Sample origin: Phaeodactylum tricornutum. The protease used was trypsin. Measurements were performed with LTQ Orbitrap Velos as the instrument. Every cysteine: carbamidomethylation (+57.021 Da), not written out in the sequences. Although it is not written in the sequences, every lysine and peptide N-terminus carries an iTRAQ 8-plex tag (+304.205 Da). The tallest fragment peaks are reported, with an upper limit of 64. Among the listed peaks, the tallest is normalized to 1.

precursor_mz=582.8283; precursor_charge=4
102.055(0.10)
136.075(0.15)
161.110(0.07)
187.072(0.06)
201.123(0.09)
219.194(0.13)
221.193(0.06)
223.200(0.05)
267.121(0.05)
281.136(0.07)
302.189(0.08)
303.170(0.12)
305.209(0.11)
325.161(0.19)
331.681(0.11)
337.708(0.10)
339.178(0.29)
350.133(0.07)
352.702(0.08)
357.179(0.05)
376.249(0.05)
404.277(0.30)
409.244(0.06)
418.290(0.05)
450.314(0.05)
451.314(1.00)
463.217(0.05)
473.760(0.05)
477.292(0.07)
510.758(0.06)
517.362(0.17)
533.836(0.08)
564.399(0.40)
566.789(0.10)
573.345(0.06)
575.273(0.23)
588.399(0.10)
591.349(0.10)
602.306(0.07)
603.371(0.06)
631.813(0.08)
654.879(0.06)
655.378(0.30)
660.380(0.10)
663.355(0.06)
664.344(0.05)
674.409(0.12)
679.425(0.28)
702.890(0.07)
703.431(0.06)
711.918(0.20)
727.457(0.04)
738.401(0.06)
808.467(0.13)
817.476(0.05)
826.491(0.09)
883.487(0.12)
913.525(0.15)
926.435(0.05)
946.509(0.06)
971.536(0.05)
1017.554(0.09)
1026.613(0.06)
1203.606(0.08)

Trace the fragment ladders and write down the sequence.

The precursor has m/z 582.8283 and charge 4+, which gives a neutral mass of 2327.284 Da.

y ladder as read from the C-terminus, with water plus a proton (19.018) as the base:
y1 451.314: +432.296 = K(+304.21)
y2 564.399: +113.085 = L/I
y3 679.425: +115.026 = D
y4 826.491: +147.066 = F
y5 913.525: +87.034 = S
y6 1026.613: +113.088 = L/I
Whole peptide (MH+) minus the last y ion: 1301.68 = an open gap

b series, N-terminal residue first, counted from a proton (1.007):
b1 404.277: +403.270 = V with the terminal +304.21
b2 517.362: +113.085 = L/I
b3 588.399: +71.037 = A
b4 703.431: +115.032 = D
b5 817.476: +114.045 = N
b6 946.509: +129.033 = E
b ion 1203.606: +257.097 = tentatively A + W, or C(+57.02) + P, or E + Q, order unknown

The complement of y 1026.613 lies 99.08 from b 1203.606: V

Result: VLADNE{257.097}VLSFDLK, incomplete where a mass is shown. L stands for leucine or isoleucine, which have the same mass.

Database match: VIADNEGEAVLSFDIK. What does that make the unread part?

The gap of 257.097 is GEA, calculated 257.101.
Whole peptide: calculated 2327.283 Da, measured 2327.284.

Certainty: 99%
Annotated peaks: 451.314 (y1 +K) | 564.399 (y2 +I) | 679.425 (y3 +D) | 826.491 (y4 +F) | 913.525 (y5 +S) | 1026.613 (y6 +L) | 404.277 (b1 +V) | 517.362 (b2 +I) | 588.399 (b3 +A) | 703.431 (b4 +D) | 817.476 (b5 +N) | 946.509 (b6 +E) | 1203.606 (b9 +GEA) | 350.133 (internal-SFD) | 463.217 (internal-LSFD) | 102.055 (imm E) | 305.209 (tag ion)